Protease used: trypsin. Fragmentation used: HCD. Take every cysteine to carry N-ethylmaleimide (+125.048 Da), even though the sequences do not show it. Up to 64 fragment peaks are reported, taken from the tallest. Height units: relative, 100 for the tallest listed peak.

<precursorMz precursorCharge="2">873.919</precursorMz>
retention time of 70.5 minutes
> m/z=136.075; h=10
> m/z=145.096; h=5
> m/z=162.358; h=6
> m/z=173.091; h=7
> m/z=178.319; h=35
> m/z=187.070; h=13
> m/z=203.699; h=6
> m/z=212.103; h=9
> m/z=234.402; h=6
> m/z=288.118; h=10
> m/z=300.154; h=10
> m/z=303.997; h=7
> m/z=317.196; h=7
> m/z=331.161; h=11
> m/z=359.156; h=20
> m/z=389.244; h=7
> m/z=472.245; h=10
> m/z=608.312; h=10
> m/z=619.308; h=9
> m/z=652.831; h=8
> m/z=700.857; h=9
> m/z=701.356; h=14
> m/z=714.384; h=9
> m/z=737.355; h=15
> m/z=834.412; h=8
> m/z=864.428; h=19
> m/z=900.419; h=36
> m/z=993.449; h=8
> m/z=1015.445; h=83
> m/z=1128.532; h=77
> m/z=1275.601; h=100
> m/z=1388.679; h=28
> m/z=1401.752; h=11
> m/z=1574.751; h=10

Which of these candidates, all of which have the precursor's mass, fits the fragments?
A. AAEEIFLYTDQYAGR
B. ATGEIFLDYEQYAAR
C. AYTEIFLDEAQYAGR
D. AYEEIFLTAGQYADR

The answer is B. The b and y ions that match come to 0 for A, 13 for B, 0 for C and 0 for D.

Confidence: 0.99
Matched peaks: 1275.601 y(10)+, 1015.445 y(8)+, 1128.532 y(9)+, 900.419 y(7)+, 1388.679 y(11)+, 359.156 b(4)+, 737.355 y(6)+, 187.070 internal GE, 331.161 a(4)+, 288.118 internal TGE, 472.245 b(5)+, 1574.751 y(13)+, 136.075 immonium Y, 608.312 y(5)+, 300.154 internal GEI, 619.308 b(6)+, 212.103 b(3)-H2O+, 714.384 b(7)-H2O+, 173.091 b(2)+, 317.196 y(3)+, 145.096 a(2)+